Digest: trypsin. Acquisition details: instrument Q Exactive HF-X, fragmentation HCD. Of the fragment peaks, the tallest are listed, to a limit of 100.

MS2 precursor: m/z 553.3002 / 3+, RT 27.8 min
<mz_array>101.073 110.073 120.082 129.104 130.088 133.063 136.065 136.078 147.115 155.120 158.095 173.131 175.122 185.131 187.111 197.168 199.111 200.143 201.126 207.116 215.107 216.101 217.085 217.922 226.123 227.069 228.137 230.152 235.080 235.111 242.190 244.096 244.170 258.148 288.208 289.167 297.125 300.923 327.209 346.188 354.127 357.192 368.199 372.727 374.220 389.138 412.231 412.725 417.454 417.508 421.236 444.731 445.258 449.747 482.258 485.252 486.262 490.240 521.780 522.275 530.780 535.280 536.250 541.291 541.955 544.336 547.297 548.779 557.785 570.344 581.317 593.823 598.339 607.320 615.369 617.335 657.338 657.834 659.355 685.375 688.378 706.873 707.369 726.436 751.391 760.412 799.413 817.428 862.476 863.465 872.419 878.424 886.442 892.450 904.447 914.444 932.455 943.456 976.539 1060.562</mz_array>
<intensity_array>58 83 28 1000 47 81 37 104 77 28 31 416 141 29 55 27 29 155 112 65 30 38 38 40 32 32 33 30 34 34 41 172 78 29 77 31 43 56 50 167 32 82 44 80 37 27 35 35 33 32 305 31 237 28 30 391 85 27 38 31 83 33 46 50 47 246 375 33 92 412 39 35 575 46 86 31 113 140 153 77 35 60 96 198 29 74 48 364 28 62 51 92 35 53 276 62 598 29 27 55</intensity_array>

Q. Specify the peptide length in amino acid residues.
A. 15 amino acid residues.

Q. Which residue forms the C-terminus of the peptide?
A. It is arginine (R).

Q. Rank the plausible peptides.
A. RAEQIKN(deam)GTDVVGNR - 99%

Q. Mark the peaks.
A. 175.12 (y1); 289.17 (y2); 346.19 (y3); 445.26 (y4); 659.36 (y6); 760.41 (y7); 817.43 (y8); 932.46 (y9); 1060.56 (y10); 530.78 (y10 2+); 751.39 (y14 2+); 357.19 (b3); 485.25 (b4); 598.34 (b5); 726.44 (b6); 421.24 (b7 2+); 449.75 (b8 2+); 557.79 (b10 2+); 607.32 (b11 2+); 158.10 (y1-NH3); 799.41 (y8-H2O); 914.44 (y9-H2O); 521.78 (y10-H2O 2+); 706.87 (y13-H2O 2+); 581.32 (b5-NH3); 412.23 (b7-H2O 2+); 412.73 (b7-NH3 2+); 548.78 (b10-H2O 2+); 570.34 (a5); 547.30 (p-H2O 3+); 187.11 (internal-DV-CO); 215.11 (internal-DV); 217.09 (internal-TD); 242.19 (internal-IK); 389.14 (internal-N(deam)GTD); 101.07 (Q immonium); 707.37 (y13-H2O 2+ isotope)

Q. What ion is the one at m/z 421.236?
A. At m/z 421.236 the ion is b7 2+, which denotes the first 7 residues (RAEQIKN), charge 2+.

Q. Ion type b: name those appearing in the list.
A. b3, b4, b5, b6, b7, b8, b10 and b11.

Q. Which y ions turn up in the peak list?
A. y1, y2, y3, y4, y6, y7, y8, y9, y10 and y14.